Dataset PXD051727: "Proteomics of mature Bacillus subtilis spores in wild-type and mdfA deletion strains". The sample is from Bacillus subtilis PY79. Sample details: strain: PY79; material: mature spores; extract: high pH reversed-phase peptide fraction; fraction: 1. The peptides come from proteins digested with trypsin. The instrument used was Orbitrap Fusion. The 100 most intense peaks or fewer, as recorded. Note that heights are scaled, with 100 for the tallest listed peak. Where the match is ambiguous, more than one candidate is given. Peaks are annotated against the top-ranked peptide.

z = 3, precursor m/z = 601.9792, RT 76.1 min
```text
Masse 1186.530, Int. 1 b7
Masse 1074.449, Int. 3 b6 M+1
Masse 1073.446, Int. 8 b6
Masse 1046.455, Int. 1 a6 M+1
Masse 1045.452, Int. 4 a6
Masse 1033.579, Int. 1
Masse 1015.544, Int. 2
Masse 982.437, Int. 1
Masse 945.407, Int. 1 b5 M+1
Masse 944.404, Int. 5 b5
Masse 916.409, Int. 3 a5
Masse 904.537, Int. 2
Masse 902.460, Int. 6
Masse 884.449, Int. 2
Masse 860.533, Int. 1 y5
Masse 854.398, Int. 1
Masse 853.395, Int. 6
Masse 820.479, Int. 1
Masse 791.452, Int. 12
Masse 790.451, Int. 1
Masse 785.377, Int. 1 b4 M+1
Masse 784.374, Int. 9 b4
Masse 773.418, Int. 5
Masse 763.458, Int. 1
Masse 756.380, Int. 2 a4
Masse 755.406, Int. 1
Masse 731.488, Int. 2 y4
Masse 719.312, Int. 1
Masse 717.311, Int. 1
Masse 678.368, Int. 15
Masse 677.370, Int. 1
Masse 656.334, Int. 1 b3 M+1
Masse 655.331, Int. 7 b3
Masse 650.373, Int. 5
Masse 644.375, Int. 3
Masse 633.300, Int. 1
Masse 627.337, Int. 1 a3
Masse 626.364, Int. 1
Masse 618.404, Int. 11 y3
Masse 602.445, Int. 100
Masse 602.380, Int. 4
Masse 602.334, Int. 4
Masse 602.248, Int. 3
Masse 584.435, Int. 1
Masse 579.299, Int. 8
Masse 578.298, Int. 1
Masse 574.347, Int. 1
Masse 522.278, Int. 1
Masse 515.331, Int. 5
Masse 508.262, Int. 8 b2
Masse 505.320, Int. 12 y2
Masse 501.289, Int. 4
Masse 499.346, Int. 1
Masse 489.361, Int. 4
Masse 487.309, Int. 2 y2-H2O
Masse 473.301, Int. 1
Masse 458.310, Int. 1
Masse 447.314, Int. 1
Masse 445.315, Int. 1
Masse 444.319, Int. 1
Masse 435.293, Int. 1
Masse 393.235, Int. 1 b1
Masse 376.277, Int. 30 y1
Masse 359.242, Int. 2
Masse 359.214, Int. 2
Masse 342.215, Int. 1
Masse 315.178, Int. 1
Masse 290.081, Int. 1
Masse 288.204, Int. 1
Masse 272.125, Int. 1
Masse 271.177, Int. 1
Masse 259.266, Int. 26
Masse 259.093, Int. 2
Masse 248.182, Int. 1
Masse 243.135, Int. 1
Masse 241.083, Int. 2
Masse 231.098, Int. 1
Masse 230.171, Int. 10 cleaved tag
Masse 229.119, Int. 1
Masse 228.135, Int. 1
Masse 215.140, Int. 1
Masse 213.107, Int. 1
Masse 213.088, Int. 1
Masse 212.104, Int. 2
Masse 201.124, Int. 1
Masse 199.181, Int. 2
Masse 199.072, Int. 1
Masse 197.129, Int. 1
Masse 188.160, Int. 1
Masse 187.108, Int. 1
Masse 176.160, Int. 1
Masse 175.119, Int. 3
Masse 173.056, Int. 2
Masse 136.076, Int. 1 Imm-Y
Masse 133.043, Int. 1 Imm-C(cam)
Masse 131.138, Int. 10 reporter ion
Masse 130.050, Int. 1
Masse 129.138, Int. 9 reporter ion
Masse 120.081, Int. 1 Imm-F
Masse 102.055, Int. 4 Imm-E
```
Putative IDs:
1) (tmt)-YDFEC(cam)EILEK(tmt) | firm
Modifications: a TMT 6/10/11-plex tag on the N-terminus, carbamidomethylation on C5 and a TMT 6/10/11-plex tag on K10; Monoisotopic mass: 1802.9166 Da; Explained intensity: 36%; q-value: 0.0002; Organism: Bacillus subtilis; Observed mass: 1802.916 Da
Another precursor seems to contribute: (tmt)-EYGVLIEEEGVALR/3 at m/z 602.67, with y1 175.119, y2 288.204, y3 359.242, y4 458.310, y5 515.331, b2 522.278, b3 579.299, y6 644.375, b4 678.368, y7 773.418, b5 791.452, y8 902.460, b6 904.537, y9 1015.544, b7 1033.579